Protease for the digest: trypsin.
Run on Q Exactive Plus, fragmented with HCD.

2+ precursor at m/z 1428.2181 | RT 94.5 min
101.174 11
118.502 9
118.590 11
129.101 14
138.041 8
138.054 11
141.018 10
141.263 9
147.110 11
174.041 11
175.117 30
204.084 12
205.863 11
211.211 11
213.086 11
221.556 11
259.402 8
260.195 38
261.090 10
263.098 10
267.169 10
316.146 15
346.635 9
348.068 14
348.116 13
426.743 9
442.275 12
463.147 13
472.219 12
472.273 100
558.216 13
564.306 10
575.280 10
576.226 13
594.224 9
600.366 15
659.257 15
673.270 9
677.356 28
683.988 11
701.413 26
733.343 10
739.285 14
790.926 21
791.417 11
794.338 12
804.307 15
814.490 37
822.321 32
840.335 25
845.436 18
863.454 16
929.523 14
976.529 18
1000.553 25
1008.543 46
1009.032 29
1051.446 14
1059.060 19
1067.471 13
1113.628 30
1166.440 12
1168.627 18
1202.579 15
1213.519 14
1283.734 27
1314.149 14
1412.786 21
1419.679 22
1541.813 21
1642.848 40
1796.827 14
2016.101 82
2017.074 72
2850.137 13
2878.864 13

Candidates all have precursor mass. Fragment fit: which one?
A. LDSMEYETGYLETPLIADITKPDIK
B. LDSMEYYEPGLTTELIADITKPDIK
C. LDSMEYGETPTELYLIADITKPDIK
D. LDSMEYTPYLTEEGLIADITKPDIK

D

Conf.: very high, 99%
Fragment annotation:
129.101: y1-H2O
147.110: y1
213.086: PD internal
260.195: y2
261.090: ME internal
316.146: b3
348.116: SME internal
463.147: DSME internal
472.273: y4
558.216: b5-H2O
576.226: b5
600.366: y5
701.413: y6
739.285: b6
814.490: y7
822.321: b7-H2O
840.335: b7
929.523: y8
1000.553: y9
1008.543: y18++
1059.060: y19++
1113.628: y10
1213.519: b10
1283.734: y12
1314.149: y23++
1412.786: y13
1419.679: p-NH3++
1541.813: y14
1642.848: y15
2016.101: y18